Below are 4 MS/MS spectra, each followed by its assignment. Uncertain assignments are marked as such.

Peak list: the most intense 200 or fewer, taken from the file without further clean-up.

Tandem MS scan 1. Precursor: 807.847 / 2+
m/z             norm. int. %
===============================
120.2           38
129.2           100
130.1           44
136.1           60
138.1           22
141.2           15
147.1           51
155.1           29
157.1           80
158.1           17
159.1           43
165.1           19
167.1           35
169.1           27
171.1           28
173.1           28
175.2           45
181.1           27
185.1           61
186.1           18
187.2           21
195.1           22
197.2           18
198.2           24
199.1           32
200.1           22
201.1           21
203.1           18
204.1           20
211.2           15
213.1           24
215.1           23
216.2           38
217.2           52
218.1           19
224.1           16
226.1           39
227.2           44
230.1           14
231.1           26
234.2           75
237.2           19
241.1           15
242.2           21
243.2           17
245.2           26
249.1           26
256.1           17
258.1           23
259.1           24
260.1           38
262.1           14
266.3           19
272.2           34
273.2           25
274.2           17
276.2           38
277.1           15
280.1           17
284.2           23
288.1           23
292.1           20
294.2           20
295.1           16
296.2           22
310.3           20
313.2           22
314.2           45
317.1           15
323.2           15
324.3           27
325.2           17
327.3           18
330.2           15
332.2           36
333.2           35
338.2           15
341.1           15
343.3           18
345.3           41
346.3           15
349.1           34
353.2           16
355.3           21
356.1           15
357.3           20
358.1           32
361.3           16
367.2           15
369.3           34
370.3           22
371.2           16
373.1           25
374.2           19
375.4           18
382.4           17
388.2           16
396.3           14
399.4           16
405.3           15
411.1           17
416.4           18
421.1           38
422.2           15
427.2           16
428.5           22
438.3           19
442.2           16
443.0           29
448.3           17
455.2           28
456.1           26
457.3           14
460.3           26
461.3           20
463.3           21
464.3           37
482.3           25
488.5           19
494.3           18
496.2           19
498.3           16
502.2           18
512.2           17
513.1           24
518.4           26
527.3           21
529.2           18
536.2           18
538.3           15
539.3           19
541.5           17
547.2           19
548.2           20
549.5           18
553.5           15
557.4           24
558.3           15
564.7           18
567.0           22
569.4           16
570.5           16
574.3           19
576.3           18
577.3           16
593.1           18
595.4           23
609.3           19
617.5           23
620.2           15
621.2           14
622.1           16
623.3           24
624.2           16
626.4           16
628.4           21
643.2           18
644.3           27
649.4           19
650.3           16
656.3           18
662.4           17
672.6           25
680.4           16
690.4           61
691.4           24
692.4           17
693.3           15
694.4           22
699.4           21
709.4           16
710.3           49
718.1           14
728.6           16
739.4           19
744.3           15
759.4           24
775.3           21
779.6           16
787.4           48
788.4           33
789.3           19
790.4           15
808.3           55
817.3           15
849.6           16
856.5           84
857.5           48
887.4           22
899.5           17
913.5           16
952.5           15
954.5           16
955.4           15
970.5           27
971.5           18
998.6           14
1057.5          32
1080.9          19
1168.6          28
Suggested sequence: SPFQSNPS(+79.97)PEMVSK, probability 99%
Intensity explained: 19%; Cleavages seen: 9 of 13; Residues whose order the peaks leave open: S1-P2, P7-S8, P9-E10, M11-V12
Ions assigned:
m/z 129.2: y1-H2O
m/z 856.5: y8-H3PO4
m/z 157.1: a2
m/z 234.2: y2
m/z 185.1: b2
m/z 690.4: y6
m/z 147.1: y1
m/z 314.2: b3-H2O
m/z 120.2: immonium F
m/z 464.3: y4
m/z 332.2: b3
m/z 167.1: b2-H2O
m/z 1057.5: y10-H3PO4
m/z 970.5: y9-H3PO4
m/z 460.3: b4
m/z 759.4: y7-H3PO4
m/z 691.4: y6 iso1
m/z 547.2: b5
m/z 971.5: y9-H3PO4 iso1
m/z 442.2: b4-H2O
m/z 954.5: y8

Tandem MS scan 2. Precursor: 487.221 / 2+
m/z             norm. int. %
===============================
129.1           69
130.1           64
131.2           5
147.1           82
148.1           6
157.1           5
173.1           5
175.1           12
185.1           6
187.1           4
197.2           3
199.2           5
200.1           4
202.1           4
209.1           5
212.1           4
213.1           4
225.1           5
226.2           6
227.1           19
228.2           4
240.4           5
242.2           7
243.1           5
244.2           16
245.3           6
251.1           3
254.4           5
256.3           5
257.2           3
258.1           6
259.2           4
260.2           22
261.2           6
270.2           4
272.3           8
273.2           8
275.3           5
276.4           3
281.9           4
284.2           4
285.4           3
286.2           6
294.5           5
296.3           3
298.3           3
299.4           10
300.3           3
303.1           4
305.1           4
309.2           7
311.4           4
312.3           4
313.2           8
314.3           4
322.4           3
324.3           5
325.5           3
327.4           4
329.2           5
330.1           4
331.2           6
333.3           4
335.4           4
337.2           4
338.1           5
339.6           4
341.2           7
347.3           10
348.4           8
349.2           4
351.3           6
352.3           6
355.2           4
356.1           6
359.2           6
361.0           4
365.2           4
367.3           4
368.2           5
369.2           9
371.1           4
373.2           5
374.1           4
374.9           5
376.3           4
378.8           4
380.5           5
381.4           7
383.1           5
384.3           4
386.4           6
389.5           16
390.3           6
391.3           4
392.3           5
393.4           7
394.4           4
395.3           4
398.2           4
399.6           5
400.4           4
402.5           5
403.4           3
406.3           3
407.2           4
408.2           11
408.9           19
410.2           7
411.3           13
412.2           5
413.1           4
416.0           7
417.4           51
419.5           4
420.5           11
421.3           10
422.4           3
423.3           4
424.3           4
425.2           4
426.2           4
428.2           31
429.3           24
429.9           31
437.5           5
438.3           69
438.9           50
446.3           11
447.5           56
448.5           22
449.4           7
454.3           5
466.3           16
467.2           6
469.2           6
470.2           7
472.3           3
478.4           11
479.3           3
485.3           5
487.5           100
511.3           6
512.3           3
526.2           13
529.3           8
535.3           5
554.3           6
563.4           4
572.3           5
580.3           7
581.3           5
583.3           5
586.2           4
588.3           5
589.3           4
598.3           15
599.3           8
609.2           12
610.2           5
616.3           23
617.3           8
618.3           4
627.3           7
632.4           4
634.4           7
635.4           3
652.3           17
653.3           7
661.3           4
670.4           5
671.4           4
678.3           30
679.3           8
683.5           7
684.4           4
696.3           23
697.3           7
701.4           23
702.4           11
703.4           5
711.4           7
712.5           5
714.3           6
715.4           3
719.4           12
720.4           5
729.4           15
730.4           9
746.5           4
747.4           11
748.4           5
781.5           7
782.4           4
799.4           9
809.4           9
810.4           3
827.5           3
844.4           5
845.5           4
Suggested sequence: SRS(+79.97)DTSLK, probability 90%; or SRSDT(+79.97)SLK, probability 10%
Positional isomers that this scan does not fully resolve.
Intensity explained: 26%; Cleavages seen: 6 of 7; Residues whose order the peaks leave open: S1-R2
Ions assigned for the first candidate:
m/z 147.1: y1
m/z 129.1: y1-H2O
m/z 438.3: precursor-H3PO4++
m/z 428.2: b4-H3PO4
m/z 696.3: b6-H2O
m/z 616.3: b6-H3PO4
m/z 260.2: y2
m/z 227.1: b2-NH3
m/z 244.2: b2
m/z 729.4: b7-H3PO4
m/z 411.3: b3
m/z 526.2: b4
m/z 609.2: b5-H2O
m/z 478.4: precursor-H2O++
m/z 347.3: y3
m/z 809.4: b7-H2O
m/z 313.2: b3-H3PO4
m/z 529.3: b5-H3PO4
m/z 617.3: b6-H3PO4 iso1
m/z 242.2: y2-H2O
m/z 627.3: b5
m/z 714.3: b6
m/z 412.2: b3 iso1
m/z 715.4: b6 iso1

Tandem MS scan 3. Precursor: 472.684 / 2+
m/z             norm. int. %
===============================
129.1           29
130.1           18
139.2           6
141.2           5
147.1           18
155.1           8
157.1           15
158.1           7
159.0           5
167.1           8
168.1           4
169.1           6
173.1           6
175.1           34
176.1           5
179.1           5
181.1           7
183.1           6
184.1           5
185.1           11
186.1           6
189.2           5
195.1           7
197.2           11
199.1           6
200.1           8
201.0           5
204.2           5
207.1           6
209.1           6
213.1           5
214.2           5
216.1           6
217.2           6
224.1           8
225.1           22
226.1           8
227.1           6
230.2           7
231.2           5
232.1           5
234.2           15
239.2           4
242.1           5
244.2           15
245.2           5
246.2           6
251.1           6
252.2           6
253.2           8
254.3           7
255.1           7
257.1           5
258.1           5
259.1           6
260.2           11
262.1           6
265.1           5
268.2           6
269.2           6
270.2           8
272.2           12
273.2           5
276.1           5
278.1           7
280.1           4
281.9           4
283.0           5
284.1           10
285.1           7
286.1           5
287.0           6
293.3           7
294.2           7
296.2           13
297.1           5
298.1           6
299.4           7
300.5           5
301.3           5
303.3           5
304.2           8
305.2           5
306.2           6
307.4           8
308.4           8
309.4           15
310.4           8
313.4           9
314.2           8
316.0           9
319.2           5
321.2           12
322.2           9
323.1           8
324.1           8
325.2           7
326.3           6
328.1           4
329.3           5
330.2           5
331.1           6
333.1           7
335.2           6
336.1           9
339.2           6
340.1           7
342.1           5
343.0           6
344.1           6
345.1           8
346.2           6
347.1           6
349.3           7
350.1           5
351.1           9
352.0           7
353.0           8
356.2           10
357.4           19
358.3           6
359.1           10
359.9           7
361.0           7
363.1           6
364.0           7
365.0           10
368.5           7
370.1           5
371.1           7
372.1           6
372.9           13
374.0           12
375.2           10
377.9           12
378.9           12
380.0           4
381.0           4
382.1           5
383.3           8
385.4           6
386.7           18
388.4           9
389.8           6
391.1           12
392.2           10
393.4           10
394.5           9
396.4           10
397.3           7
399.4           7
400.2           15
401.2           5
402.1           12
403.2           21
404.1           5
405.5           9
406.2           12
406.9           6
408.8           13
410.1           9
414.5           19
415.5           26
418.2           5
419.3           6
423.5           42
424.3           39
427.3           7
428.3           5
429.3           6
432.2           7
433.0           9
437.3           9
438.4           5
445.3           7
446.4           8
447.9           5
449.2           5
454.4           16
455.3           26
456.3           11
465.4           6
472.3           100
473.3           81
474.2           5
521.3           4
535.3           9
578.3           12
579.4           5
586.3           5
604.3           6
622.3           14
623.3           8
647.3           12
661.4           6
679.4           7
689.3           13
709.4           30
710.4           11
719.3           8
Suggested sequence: HSS(+79.97)FSGSR, probability 60%; or HS(+79.97)SFSGSR, probability 20%; or HSSFS(+79.97)GSR, probability 10%; or HSSFSGS(+79.97)R, probability 5%
Positional isomers that this scan does not fully resolve.
Ions assigned for the first candidate:
m/z 423.5: precursor-H3PO4++
m/z 175.1: y1
m/z 709.4: y7-H3PO4
m/z 225.1: b2
m/z 157.1: y1-H2O
m/z 622.3: y6-H3PO4
m/z 406.2: y4
m/z 710.4: y7-H3PO4 iso1
m/z 262.1: y2
m/z 319.2: y3

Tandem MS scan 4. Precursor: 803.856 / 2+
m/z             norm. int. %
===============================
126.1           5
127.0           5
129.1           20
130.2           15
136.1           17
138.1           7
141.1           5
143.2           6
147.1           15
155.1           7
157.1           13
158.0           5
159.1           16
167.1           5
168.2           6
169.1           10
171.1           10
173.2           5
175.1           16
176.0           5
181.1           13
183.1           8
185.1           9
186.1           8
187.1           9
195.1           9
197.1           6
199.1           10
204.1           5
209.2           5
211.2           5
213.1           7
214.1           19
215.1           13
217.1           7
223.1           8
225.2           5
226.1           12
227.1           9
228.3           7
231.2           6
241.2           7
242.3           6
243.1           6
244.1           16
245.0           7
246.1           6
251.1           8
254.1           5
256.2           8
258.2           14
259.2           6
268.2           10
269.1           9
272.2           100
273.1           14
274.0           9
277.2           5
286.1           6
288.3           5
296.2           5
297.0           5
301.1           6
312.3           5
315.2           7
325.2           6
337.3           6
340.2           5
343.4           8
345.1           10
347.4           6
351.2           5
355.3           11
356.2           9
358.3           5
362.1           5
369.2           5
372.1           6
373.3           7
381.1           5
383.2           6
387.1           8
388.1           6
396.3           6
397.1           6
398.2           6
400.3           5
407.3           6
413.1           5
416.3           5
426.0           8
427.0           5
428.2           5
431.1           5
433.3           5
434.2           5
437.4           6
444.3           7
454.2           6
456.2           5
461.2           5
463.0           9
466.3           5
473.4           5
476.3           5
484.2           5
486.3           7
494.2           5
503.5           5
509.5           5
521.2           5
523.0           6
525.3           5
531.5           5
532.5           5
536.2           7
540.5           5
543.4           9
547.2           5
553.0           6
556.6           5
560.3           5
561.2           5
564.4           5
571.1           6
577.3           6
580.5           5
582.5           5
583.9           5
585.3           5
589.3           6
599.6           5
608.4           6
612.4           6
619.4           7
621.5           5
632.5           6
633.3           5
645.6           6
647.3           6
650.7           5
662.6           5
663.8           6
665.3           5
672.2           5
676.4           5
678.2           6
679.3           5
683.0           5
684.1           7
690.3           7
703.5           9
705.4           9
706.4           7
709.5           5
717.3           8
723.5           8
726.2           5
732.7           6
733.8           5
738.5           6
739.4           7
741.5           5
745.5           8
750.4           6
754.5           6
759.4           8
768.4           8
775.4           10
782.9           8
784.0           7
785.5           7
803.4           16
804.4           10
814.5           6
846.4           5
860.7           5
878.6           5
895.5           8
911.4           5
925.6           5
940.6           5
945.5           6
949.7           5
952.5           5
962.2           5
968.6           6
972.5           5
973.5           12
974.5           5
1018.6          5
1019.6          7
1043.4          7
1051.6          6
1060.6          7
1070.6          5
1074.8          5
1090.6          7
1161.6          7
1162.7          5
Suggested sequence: no peptide assigned

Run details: Sample species: Mus musculus. Spectra were acquired on Orbitrap Fusion Lumos. Fragment m/z values are accurate only to about 0.5.